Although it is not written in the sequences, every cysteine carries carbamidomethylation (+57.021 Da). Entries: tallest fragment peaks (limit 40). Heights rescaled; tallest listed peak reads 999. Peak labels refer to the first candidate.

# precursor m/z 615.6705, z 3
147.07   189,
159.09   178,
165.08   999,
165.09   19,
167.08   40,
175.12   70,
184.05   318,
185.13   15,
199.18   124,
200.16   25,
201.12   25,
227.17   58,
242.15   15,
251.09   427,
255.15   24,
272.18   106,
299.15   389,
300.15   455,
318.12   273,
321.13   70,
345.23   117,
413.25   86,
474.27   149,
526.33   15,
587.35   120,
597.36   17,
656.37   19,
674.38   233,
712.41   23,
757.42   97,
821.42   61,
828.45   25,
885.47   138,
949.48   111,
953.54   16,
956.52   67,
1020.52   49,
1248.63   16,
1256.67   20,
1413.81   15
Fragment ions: 674.38 = y6, 159.09 = imm. W, 474.27 = y4, 885.47 = y9-CH4SO, 199.18 = a2, 587.35 = y5, 345.23 = y3, 949.48 = y9, 757.42 = y7-CH4SO, 413.25 = b3, 175.12 = y1, 821.42 = y7, 227.17 = b2, 1020.52 = y10, 712.41 = b6, 656.37 = y6-H2O, 1248.63 = y12, 953.54 = b9, 526.33 = b4, 242.15 = internal-LAG
Rank 1: LLWLADLAGAM[Oxidation]SLEGLR (70%) / LLWLADIAGAM[Oxidation]SLEGLR (25%)
Leucine and isoleucine cannot be told apart here.

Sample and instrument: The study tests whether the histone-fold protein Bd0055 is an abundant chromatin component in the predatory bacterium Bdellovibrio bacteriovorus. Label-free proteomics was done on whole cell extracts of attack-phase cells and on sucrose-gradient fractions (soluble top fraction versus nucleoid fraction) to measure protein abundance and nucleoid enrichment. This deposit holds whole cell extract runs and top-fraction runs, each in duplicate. Recorded for this sample: organism: Bdellovibrio bacteriovorus; material: cells; extract: whole cell extract; method: Q Exactive, HCD, 120 min gradient. Peptides were produced with trypsin as the protease. Fragmentation by HCD.